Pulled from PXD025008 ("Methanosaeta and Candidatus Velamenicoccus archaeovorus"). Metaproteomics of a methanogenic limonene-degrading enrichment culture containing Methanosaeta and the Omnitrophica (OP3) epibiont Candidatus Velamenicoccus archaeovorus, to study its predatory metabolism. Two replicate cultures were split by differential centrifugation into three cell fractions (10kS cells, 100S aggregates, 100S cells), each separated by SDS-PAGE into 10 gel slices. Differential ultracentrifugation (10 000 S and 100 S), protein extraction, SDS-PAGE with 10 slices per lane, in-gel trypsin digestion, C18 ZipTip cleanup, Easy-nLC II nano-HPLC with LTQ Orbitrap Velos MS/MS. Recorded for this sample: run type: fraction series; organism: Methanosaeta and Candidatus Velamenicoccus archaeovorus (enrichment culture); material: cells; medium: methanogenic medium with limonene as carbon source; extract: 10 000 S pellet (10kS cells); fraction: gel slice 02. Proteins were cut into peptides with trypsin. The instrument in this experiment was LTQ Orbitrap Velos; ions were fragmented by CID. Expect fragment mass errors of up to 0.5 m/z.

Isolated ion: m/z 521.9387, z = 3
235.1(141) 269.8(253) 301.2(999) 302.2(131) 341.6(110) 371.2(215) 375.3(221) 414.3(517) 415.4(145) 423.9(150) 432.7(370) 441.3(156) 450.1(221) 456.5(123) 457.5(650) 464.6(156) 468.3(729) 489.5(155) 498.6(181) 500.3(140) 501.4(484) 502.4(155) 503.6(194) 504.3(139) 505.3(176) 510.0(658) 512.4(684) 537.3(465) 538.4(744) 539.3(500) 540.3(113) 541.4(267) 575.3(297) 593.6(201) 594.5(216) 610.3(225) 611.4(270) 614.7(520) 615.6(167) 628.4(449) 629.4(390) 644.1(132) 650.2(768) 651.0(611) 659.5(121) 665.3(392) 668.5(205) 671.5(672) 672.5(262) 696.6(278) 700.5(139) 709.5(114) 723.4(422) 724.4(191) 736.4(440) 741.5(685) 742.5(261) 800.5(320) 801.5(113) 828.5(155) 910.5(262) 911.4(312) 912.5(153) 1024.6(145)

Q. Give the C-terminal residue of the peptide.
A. K, that is, lysine.

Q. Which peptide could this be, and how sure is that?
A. LDSVLTAQAQGDAFK (confidence 99%)

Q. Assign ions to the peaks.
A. y9^2 (468.3), y5 (537.3), y7 (736.4), y6 (665.3), y8^2 (432.7), y11^2 (575.3), b6-H2O (611.4), y13^2 (668.5), b10-H2O^2 (505.3), b9-H2O^2 (441.3), b8 (828.5), b7 (700.5), b14^2 (709.5)

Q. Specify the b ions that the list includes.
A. b7, b8 and b14.

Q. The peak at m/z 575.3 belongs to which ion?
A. m/z 575.3 is labelled y11^2, which refers to the last 11 residues (LTAQAQGDAFK), charge 2+.

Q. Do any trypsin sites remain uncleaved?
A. There are none.

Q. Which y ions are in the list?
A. y5, y6, y7, y8, y9, y11 and y13.